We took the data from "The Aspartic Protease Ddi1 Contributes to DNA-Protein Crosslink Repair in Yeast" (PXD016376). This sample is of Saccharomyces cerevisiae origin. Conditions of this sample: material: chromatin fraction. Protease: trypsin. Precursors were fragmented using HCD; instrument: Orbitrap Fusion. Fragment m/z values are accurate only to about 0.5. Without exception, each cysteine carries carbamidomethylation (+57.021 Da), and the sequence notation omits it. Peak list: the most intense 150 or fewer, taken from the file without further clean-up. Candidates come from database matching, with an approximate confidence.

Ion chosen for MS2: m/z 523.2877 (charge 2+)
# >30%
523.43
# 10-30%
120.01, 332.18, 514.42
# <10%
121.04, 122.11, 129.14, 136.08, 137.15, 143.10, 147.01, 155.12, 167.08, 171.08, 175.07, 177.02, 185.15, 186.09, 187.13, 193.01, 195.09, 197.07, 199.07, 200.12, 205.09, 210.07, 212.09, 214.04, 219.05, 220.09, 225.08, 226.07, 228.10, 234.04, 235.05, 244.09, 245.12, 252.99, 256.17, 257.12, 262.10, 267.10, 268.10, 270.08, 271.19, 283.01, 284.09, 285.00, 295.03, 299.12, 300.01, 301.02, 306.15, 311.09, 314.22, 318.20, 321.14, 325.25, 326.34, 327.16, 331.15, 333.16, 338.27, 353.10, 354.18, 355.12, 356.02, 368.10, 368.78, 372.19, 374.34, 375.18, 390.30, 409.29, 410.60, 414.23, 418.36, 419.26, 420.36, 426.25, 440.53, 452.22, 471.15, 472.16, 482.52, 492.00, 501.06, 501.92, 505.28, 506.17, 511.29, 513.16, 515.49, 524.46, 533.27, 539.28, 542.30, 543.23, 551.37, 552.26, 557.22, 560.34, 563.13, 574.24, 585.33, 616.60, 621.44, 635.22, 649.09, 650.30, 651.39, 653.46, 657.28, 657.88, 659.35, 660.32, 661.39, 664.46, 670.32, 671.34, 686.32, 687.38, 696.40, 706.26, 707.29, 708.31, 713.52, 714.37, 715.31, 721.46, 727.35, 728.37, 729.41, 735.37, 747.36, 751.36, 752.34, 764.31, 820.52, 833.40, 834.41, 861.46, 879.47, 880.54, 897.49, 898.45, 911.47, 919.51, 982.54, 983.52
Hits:
1. R(+10)GTFLEFR(+10), probability 99%
Modified residues: a heavy SILAC label on R1 and a heavy SILAC label on R8
Chemical formula: C35[13C]12H72N6[15N]8O12
Matched intensity: 19%
Cleavages seen: 6 of 7
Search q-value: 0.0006
Precursor neutral mass: 1044.561 Da
Residues the ladder does not order: G2-T3
Assignments: y1 = 185.15, y2 = 332.18, y4 = 574.24, y5 = 721.46, y7 = 879.47, b3 = 325.25, b4 = 472.16, b5 = 585.33, b6 = 714.37, y1-H2O = 167.08, y2-H2O = 314.22, b6-H2O = 696.40, precursor-H2O++ = 514.42, Imm-F = 120.01, b6 13C = 715.31